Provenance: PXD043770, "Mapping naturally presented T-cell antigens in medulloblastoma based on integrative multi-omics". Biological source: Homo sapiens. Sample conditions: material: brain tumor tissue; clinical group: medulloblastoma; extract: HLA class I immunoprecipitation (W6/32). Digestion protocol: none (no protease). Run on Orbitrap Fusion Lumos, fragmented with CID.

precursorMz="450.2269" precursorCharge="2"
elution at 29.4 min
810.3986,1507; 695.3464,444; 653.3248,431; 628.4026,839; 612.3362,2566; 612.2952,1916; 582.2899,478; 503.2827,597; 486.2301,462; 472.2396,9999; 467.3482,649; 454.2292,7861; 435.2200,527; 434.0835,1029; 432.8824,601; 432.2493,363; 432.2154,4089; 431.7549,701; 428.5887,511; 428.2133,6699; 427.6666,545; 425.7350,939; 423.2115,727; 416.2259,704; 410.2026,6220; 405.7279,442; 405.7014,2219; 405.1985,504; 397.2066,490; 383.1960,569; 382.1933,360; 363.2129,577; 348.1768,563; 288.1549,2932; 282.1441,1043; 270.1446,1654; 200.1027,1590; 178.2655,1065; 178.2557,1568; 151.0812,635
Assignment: EVAQPSPTA (90%)
Chemical formula: C38H62N10O15
Mass error: -0.4 ppm
Share of listed intensity explained: 63%
Cleavages seen: 3 of 8
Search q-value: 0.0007
Source protein: MICAL-like protein 1 (MICALL1, Q8N3F8)
Order not fixed by the main ion series: E1-Q4, P5-S6, P7-T8
Labelled peaks: internal AQ = 200.1027, y3-H2O = 270.1446, b3-H2O = 282.1441, y3 = 288.1549, b4-H2O = 410.2026, b4 = 428.2133, y5-H2O = 454.2292, y5 = 472.2396, y6-H2O = 582.2899, b6 = 612.2952, y7-H2O = 653.3248, b8 = 810.3986